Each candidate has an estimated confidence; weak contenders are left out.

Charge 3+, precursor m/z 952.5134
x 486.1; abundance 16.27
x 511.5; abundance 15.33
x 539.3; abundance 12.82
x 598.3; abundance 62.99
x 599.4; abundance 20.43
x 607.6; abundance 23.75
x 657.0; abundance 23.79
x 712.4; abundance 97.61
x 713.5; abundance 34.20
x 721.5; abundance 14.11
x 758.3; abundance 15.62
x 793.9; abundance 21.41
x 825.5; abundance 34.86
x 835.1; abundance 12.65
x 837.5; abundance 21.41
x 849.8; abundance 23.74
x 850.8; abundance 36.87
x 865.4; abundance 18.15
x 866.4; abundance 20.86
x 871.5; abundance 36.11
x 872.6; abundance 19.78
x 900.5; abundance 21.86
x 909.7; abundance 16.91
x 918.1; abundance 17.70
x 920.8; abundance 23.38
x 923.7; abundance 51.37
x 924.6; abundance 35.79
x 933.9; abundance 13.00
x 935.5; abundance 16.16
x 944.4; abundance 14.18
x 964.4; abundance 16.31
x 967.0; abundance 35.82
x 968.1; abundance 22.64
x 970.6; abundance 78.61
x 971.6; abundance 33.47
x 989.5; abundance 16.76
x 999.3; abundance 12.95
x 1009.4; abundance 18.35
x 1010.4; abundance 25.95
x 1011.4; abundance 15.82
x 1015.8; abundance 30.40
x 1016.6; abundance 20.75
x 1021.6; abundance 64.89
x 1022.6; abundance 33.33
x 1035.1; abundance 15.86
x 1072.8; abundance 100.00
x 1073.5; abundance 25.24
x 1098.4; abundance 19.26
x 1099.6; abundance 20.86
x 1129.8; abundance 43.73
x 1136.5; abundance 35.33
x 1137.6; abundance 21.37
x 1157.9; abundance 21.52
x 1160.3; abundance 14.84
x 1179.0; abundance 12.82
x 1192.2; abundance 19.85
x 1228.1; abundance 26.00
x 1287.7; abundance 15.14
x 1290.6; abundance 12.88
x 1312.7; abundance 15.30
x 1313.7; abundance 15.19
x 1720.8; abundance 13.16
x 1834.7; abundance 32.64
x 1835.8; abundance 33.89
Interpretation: (tmt)-FGNPLLVQDVES(fo)YDPVLNPVLNR
Est. probability: 0.85
Not ruled out: none of these (0.15)
Molecular formula: C127[13C]4H204N31[15N]O39
Calculated monoisotopic mass: 2854.5068 Da
Precursor error: +4.0 ppm
Share of listed intensity explained: 50%
Cleavages seen: 10 of 22
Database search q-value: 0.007
Source protein: Cytoplasmic dynein 1 heavy chain 1 (Dync1h1, Q9JHU4)
Position in protein: 3627-3649
Taxon: Mus musculus
Residues the ladder does not order: F1-L5, Q8-V10, S12-Y13, P15-V16, P19-R23
Matched peaks:
| m/z | ion |
|---|---|
| 598.3 | y5 |
| 712.4 | y6 |
| 825.5 | y7 |
| 1021.6 | y9 |
| 511.5 | y9²⁺ |
| 1136.5 | y10 |
| 758.3 | b5 |
| 871.5 | b6 |
| 970.6 | b7 |
| 1312.7 | b10 |
| 657.0 | b10²⁺ |
| 721.5 | b11²⁺ |
| 918.1 | b14²⁺ |
| 1015.8 | b16²⁺ |
| 1072.8 | b17²⁺ |
| 1129.8 | b18²⁺ |
| 599.4 | y5 isotope |
| 713.5 | y6 isotope |
| 872.6 | b6 isotope |
| 971.6 | b7 isotope |
| 1022.6 | y9 isotope |
| 1137.6 | y10 isotope |
| 1313.7 | b10 isotope |

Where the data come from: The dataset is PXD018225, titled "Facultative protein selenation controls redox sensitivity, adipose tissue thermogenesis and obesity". The sample was taken from Mus musculus. Peptides were generated by digestion with trypsin. MS2 spectra: CID, acquired on LTQ Orbitrap Velos. The fragment scans are low resolution (about ±0.5 m/z).